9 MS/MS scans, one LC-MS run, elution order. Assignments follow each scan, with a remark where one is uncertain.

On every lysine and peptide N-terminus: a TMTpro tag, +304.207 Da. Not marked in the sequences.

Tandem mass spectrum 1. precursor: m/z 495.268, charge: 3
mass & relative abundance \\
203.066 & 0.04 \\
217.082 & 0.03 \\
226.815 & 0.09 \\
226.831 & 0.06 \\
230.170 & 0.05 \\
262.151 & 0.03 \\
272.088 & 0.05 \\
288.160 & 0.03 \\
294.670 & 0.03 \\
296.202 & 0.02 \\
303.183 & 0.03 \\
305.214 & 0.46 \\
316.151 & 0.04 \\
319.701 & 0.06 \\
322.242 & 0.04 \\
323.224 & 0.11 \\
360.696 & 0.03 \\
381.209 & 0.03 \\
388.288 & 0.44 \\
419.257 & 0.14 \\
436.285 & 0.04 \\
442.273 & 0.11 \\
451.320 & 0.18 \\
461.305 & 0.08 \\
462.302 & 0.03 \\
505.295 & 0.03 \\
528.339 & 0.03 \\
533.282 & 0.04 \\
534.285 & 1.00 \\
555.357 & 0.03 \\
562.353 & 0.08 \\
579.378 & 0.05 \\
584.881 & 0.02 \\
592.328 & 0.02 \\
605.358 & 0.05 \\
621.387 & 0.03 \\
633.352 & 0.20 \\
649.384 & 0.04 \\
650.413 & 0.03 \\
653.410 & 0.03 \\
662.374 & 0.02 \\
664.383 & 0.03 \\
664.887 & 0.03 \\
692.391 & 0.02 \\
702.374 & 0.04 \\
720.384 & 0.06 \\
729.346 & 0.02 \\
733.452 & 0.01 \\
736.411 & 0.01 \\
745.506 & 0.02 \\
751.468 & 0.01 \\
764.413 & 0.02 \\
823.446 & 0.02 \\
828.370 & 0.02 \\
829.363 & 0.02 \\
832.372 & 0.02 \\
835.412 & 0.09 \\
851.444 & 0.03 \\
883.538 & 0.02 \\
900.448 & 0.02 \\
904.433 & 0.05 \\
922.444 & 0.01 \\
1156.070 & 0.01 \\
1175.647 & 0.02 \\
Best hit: NDVSDSE(-h2o)K
Match probability: 0.80
Lower-ranked matches: NDVSDS(-h2o)EK (confidence 0.10)
Too few site-determining ions to place the modification firmly.
Peak identities (first sequence):
  451.320 y1
  562.353 y2
  649.384 y3
  764.413 y4
  851.444 y5
  419.257 b1
  534.285 b2
  633.352 b3
  720.384 b4
  835.412 b5
  922.444 b6
  702.374 b4-H2O
  904.433 b6-H2O
  605.358 a3
  692.391 a4
  203.066 int. SD
  305.214 whole tag

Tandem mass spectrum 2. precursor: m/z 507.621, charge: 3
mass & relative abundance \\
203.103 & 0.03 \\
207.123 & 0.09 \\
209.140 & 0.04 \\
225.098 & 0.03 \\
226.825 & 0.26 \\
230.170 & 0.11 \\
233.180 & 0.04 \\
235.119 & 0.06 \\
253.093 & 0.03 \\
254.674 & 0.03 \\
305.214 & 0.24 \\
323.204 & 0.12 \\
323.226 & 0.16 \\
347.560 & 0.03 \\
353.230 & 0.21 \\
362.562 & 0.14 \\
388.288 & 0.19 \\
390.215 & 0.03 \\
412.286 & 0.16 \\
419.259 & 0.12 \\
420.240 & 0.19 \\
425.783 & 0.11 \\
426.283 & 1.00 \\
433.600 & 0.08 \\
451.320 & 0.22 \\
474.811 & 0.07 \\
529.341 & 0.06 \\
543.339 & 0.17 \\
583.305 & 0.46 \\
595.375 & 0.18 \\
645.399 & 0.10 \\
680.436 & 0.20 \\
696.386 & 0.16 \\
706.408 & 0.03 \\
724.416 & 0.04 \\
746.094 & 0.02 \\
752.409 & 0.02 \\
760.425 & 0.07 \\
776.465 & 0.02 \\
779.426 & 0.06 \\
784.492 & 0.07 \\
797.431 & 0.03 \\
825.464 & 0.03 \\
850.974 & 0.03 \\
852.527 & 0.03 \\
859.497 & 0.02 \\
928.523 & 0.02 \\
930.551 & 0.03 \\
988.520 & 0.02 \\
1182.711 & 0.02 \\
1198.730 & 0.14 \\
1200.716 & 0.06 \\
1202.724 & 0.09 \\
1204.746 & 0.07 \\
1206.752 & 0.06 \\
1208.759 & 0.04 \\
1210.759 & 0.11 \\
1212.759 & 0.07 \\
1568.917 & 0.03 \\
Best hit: N(deam)YITESGK
Match probability: 0.98
Peak identities:
  451.320 y1
  254.674 y2²⁺
  595.375 y3
  724.416 y4
  825.464 y5
  420.240 b1
  583.305 b2
  696.386 b3
  797.431 b4
  706.408 y4-H2O
  779.426 b4-H2O
  305.214 whole tag

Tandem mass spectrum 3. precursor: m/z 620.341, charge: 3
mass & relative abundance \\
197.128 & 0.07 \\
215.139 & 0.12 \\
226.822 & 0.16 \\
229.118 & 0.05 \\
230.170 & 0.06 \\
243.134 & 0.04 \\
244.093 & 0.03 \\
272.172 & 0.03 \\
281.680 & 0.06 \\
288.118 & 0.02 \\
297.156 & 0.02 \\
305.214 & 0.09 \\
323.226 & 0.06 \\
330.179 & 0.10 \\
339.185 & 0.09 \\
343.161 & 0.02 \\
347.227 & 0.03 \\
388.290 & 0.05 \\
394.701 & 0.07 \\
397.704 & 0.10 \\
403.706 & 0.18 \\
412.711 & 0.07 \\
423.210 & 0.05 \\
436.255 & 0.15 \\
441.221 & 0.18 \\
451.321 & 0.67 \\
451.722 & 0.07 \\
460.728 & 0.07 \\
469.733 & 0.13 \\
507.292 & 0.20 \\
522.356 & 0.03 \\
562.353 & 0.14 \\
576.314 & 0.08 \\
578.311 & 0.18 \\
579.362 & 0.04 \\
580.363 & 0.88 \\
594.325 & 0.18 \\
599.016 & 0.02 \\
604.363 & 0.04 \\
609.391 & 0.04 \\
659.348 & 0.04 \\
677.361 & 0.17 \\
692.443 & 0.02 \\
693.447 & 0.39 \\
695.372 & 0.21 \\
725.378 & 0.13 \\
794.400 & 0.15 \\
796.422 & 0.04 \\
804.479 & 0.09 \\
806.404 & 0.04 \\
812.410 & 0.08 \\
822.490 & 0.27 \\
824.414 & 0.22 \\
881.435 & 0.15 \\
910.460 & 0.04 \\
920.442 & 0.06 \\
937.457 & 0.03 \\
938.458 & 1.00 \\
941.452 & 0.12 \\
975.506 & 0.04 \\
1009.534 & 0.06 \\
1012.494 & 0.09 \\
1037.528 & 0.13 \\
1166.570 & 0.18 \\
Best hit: MASTEGGVEIEK
Match probability: 0.99
Peak identities:
  451.321 y1
  580.363 y2
  693.447 y3
  347.227 y3²⁺
  822.490 y4
  436.255 b1
  507.292 b2
  594.325 b3
  695.372 b4
  824.414 b5
  881.435 b6
  938.458 b7
  1037.528 b8
  1166.570 b9
  562.353 y2-H2O
  281.680 y2-H2O²⁺
  804.479 y4-H2O
  576.314 b3-H2O
  677.361 b4-H2O
  806.404 b5-H2O
  920.442 b7-H2O
  796.422 a5
  910.460 a7
  1009.534 a8
  215.139 int. EI-CO
  229.118 int. VE
  243.134 int. EI
  244.093 int. EGG
  288.118 int. TEG
  343.161 int. EGGV
  305.214 whole tag

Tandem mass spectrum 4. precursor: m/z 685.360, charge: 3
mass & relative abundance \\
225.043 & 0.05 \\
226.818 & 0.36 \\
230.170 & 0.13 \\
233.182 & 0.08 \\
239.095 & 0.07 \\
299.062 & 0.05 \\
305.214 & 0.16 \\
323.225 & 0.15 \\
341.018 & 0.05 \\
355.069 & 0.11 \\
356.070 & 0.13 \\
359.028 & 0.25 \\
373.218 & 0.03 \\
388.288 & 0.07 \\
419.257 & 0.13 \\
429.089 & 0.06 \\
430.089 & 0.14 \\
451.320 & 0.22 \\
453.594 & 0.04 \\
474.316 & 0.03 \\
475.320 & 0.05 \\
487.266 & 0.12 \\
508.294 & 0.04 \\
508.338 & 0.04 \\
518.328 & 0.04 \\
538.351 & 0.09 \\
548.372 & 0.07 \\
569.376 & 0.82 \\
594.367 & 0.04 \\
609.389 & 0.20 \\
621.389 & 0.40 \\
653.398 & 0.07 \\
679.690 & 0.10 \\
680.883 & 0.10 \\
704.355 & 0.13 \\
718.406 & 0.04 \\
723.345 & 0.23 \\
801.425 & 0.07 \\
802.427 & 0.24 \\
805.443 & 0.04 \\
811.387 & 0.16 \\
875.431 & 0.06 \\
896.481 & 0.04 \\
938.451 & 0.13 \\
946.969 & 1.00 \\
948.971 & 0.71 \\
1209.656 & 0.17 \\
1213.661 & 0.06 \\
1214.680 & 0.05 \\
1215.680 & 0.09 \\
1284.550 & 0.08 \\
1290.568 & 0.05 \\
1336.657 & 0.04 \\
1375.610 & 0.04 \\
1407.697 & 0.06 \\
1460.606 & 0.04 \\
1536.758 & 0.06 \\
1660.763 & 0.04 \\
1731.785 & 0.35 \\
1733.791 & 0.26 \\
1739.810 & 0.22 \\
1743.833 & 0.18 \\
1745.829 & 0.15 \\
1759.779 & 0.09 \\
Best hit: NVEASFELNDASK with a sodium ion in place of a proton (+21.982 Da) (unlocalised)
Match probability: 0.40
Peak identities:
  451.320 y1
  538.351 y2
  609.389 y3
  487.266 y6²⁺
  1336.657 y9
  1407.697 y10
  704.355 y10²⁺
  1536.758 y11
  419.257 b1
  518.328 b2
  718.406 b4
  805.443 b5
  679.690 parent-NH3³⁺
  305.214 whole tag

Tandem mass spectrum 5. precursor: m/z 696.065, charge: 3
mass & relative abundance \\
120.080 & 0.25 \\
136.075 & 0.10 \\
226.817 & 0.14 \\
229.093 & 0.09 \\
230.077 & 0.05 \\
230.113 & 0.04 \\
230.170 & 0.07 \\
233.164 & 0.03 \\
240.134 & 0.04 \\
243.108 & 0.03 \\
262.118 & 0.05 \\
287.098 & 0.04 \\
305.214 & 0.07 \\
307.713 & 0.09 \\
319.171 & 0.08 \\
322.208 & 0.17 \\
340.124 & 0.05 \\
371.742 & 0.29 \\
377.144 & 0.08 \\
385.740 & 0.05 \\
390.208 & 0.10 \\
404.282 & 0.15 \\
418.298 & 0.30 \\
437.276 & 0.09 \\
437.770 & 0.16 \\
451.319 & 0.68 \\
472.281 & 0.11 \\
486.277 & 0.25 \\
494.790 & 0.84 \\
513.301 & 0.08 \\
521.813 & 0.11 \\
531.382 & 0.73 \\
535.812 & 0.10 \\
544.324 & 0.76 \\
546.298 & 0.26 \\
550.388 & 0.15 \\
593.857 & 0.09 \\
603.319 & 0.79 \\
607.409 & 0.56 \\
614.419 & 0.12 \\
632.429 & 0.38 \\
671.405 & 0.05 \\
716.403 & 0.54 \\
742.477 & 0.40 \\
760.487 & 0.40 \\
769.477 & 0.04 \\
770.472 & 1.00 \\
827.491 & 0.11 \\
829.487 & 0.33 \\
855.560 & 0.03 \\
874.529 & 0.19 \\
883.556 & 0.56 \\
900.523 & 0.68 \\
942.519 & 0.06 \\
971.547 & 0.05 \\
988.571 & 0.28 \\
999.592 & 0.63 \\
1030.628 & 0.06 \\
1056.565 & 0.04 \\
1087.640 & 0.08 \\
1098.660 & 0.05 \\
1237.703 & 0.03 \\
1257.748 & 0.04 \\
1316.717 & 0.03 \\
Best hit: VGD(-h2o)IVIFNDGYGVK
Match probability: 0.85
Peak identities:
  451.319 y1
  550.388 y2
  607.409 y3
  385.740 y4²⁺
  827.491 y5
  942.519 y6
  1056.565 y7
  404.282 b1
  671.405 b4
  770.472 b5
  883.556 b6
  1030.628 b7
  1316.717 b10
  742.477 a5
  855.560 a6
  287.098 int. NDG
  377.144 int. FND
  120.080 immonium F
  136.075 immonium Y
  305.214 whole tag

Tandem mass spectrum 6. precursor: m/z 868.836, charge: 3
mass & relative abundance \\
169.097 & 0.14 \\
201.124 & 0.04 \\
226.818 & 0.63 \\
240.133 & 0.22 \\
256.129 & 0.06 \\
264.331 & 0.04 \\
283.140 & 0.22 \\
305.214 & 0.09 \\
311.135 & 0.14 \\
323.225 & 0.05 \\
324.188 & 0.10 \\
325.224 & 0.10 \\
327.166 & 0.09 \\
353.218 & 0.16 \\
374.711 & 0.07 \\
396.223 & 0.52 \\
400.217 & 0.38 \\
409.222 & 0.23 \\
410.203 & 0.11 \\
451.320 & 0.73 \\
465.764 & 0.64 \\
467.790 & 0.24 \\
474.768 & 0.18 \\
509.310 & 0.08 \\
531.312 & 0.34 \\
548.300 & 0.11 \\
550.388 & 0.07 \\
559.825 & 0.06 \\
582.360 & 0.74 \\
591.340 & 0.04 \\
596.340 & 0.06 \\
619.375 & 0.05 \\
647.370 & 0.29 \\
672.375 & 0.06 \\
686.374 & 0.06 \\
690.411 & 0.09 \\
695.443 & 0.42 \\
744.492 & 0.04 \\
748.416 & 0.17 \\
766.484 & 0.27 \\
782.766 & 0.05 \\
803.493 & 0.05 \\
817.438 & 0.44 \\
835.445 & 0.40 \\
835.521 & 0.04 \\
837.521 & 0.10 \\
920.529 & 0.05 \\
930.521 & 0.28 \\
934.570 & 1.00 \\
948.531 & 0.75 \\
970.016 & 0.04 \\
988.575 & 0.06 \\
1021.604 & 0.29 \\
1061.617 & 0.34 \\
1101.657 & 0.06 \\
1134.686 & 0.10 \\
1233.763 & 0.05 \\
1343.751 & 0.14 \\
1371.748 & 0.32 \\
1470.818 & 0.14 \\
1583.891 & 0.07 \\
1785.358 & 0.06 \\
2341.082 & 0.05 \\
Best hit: ENVTSIIGN(-nh3)GVVLSPAALMK
Match probability: 0.70
Peak identities:
  451.320 y1
  582.360 y2
  695.443 y3
  766.484 y4
  837.521 y5
  934.570 y6
  467.790 y6²⁺
  1021.604 y7
  1134.686 y8
  1233.763 y9
  548.300 b2
  647.370 b3
  748.416 b4
  835.445 b5
  948.531 b6
  1061.617 b7
  1371.748 b11
  1470.818 b12
  1583.891 b13
  920.529 y16-NH3²⁺
  817.438 b5-H2O
  930.521 b6-H2O
  619.375 a3
  1343.751 a11
  169.097 int. PA
  201.124 int. VT
  240.133 int. PAA
  256.129 int. SPA
  311.135 int. GN(-nh3)GV
  327.166 int. SPAA
  353.218 int. PAAL
  305.214 whole tag

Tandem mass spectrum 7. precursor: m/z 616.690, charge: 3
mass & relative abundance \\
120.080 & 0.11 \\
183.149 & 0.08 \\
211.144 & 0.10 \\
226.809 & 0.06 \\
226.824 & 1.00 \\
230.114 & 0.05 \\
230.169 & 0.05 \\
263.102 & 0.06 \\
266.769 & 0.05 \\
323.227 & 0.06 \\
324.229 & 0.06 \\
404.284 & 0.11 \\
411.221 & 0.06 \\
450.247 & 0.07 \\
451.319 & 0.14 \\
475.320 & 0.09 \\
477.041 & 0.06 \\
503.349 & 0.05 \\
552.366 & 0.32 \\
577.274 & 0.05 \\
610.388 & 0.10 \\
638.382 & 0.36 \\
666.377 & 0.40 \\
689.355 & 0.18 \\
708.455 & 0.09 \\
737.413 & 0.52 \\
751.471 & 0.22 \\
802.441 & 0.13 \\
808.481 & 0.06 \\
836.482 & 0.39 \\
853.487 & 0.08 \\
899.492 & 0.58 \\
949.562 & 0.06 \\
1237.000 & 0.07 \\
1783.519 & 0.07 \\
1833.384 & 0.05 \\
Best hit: VFDAVLPLLNTS(fo)AR
Match probability: 0.55
Lower-ranked matches: VFDAVLPLLNT(fo)SAR (confidence 0.35)
Too few site-determining ions to place the modification firmly.
Peak identities (first sequence):
  689.355 y6
  802.441 y7
  899.492 y8
  450.247 y8²⁺
  404.284 b1
  666.377 b3
  737.413 b4
  836.482 b5
  949.562 b6
  638.382 a3
  808.481 a5
  183.149 int. LP-CO
  211.144 int. LP
  263.102 int. FD
  324.229 int. LPL
  120.080 immonium F

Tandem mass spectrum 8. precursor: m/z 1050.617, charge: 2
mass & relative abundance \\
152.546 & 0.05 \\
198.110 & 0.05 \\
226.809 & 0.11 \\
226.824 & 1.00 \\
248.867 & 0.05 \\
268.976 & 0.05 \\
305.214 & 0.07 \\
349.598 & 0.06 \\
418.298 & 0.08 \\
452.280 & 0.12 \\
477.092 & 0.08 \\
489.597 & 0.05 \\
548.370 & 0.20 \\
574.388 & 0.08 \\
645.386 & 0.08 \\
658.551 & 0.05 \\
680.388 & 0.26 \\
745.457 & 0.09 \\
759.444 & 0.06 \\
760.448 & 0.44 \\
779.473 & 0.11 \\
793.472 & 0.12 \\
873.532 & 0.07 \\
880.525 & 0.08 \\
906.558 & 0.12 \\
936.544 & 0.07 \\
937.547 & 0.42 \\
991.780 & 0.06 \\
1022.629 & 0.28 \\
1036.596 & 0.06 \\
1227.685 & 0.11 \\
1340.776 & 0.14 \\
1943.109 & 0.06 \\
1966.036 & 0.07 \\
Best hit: FLDILGTYIPS(fo)PK
Match probability: 0.90
Peak identities:
  548.370 y2
  760.448 y4
  873.532 y5
  1036.596 y6
  452.280 b1
  680.388 b3
  793.472 b4
  906.558 b5
  1227.685 b8
  1340.776 b9
  645.386 y3-H2O
  305.214 whole tag

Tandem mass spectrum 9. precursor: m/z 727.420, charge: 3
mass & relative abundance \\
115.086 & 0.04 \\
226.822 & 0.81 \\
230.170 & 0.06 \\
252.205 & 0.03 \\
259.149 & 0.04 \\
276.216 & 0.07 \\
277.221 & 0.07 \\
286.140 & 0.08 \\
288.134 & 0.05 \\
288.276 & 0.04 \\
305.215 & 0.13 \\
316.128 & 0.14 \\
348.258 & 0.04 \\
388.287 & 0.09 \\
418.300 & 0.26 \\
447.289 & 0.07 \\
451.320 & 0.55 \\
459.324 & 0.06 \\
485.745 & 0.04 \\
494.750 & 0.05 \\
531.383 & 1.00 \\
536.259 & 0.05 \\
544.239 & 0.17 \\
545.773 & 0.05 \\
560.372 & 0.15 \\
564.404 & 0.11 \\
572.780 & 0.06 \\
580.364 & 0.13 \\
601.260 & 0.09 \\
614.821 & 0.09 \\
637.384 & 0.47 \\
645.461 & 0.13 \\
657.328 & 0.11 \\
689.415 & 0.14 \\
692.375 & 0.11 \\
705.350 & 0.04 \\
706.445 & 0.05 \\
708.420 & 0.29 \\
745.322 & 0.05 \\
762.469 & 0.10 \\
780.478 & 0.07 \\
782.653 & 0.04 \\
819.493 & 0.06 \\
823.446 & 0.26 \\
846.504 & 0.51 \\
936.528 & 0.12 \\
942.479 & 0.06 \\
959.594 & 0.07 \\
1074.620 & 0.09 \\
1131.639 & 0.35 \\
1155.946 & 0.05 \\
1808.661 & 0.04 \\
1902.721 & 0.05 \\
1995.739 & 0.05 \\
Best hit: LLPW(diox)IDGLLDAGEK
Match probability: 0.90
Peak identities:
  451.320 y1
  580.364 y2
  637.384 y3
  708.420 y4
  823.446 y5
  936.528 y6
  418.300 b1
  531.383 b2
  846.504 b4
  959.594 b5
  1074.620 b6
  1131.639 b7
  286.140 int. IDG
  288.134 int. PW(diox)-CO
  316.128 int. PW(diox)
  544.239 int. PW(diox)ID
  601.260 int. PW(diox)IDG
  305.215 whole tag

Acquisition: Enzyme: trypsin. Acquired on Orbitrap Fusion Lumos.